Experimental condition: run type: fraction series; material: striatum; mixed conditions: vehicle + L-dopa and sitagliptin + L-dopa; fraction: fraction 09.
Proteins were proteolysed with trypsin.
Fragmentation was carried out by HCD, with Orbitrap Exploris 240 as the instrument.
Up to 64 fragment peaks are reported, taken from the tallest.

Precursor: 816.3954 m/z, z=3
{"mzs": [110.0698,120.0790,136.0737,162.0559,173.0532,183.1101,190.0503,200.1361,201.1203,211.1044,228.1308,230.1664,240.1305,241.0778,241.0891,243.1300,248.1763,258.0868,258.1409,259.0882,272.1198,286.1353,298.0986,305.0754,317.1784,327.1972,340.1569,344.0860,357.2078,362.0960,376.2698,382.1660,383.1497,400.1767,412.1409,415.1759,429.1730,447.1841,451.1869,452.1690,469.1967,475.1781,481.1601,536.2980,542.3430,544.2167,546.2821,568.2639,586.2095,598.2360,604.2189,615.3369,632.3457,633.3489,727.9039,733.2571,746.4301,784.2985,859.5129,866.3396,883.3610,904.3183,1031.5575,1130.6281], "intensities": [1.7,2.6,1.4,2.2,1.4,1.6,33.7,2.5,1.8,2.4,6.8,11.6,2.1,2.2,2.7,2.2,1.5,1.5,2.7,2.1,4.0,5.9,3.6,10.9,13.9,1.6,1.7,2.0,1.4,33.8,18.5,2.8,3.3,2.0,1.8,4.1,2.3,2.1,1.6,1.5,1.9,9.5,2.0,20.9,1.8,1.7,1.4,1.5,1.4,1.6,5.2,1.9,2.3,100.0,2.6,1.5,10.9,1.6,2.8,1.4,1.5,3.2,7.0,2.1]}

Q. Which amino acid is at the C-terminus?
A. That is lysine (K).

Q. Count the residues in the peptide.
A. Number of residues: 20.

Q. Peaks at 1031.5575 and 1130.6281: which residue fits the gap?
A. The difference is 99.0706, which corresponds to valine (V), residue mass 99.0684.

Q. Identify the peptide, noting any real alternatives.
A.
1. [Acetyl]-M[Oxidation]DGLEENGSVVQVGDLLPC[Carbamidomethyl]K[TMT6plex] - firm

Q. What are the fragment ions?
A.
- 376.2698: y1
- 536.2980: y2
- 633.3489: y3
- 317.1784: y3^2
- 746.4301: y4
- 859.5129: y5
- 1031.5575: y7
- 1130.6281: y8
- 190.0503: b1
- 305.0754: b2
- 362.0960: b3
- 475.1781: b4
- 604.2189: b5
- 733.2571: b6
- 904.3183: b8
- 615.3369: y3-H2O
- 241.0778: b2-CH4SO
- 298.0986: b3-CH4SO
- 344.0860: b3-H2O
- 586.2095: b5-H2O
- 162.0559: a1
- 447.1841: a4
- 173.0532: int DG
- 200.1361: int VQ-CO
- 228.1308: int VQ
- 243.1300: int LE
- 258.0868: int PC[Carbamidomethyl]
- 259.0882: int EE
- 272.1198: int VGD
- 286.1353: int DGL
- 327.1972: int VVQ
- 400.1767: int QVGD
- 415.1759: int DGLE
- 230.1664: intact tag

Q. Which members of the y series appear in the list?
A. y1, y2, y3, y4, y5, y7 and y8.